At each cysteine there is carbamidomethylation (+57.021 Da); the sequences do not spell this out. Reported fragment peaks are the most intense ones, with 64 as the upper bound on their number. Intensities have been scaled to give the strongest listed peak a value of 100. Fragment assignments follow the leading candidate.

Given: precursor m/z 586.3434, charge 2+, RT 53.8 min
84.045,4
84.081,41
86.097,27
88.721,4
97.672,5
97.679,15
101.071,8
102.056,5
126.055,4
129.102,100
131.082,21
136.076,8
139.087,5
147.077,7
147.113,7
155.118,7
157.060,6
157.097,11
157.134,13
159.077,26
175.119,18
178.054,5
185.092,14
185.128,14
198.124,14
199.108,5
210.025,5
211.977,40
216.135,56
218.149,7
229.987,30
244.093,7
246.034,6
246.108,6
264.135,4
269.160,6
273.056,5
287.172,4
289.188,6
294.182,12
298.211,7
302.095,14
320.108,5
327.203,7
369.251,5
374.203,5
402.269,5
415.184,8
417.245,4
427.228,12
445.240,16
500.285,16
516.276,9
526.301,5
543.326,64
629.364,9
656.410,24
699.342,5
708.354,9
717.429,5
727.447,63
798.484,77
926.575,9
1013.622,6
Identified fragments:
y1	175.119
y5	543.326
y6	656.410
y7	727.447
y8	798.484
y9	926.575
b2	159.077
b3	246.108
b4	374.203
b5	445.240
b6	516.276
b7	629.364
y5-NH3	526.301
b5-H2O	427.228
a2	131.082
a5	417.245
PS-CO internal	157.097
AL-CO internal	157.134
PS internal	185.092
AL internal	185.128
SK-H2O internal	198.124
SK internal	216.135
ASK-H2O internal	269.160
ASK internal	287.172
K-NH3 immonium	84.081
L/I immonium	86.097
Candidates, best first:
* SASKAALPSLAR, probability 99%
Modified residues: none; Monoisotopic mass: 1170.6721 Da; Error: +0.2 ppm; Explained intensity: 58%; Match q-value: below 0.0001; Protein match: Trichohyalin (LtaPh_2210000, A0A640KG94); Residues: 625-636; Protein's organism: Leishmania tarentolae

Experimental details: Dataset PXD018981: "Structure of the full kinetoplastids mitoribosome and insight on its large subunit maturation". Organisms in this study: Leishmania tarentolae and Trypanosoma cruzi cruzi. The protease here was trypsin. Setup: Q Exactive, HCD.